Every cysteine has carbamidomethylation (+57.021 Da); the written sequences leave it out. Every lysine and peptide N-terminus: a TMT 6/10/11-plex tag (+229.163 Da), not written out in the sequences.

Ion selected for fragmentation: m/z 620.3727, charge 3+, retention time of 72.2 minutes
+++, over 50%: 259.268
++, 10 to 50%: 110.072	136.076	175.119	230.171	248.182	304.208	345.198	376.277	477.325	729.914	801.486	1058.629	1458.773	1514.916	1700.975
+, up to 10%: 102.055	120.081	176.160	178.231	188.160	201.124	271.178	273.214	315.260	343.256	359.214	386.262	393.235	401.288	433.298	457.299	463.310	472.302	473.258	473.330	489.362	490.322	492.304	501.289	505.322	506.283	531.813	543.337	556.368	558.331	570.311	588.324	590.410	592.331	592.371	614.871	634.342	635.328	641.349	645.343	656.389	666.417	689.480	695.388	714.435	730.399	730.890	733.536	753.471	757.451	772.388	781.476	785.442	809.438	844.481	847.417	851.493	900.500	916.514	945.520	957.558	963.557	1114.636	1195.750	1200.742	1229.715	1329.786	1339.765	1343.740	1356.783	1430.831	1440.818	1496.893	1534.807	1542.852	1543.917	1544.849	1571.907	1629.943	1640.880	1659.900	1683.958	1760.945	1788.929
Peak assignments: 175.119 (y1) | 401.288 (y3) | 801.486 (y7) | 916.514 (y8) | 1514.916 (y11) | 345.198 (b1) | 473.258 (b2) | 472.302 (b4++) | 1058.629 (b5) | 558.331 (b6++) | 614.871 (b7++) | 1329.786 (b8) | 729.914 (b9++) | 1571.907 (b10) | 271.178 (y2-NH3) | 1496.893 (y11-H2O) | 656.389 (b8-H2O++) | 1440.818 (b9-H2O) | 1543.917 (a10) | 714.435 (internal QIKD) | 102.055 (immonium E) | 230.171 (whole tag)
Best match: N[+0.9840]QIKDGLTEILR
How sure: high, 99%
Formula: C76[13C]8H145N19[15N]2O25
Calculated monoisotopic mass: 1858.0930 Da
Explained intensity: 27%
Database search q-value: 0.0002
Source protein: Uncharacterized protein YloU (yloU, O34318)
Protein positions: 40-51
Taxon: Bacillus subtilis

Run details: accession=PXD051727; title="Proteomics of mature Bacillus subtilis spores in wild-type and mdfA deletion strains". The material is from Bacillus subtilis PY79. Sample details: strain: PY79; material: mature spores; extract: high pH reversed-phase peptide fraction; fraction: 4. Enzyme used for proteolysis: trypsin. Data were collected on Orbitrap Fusion.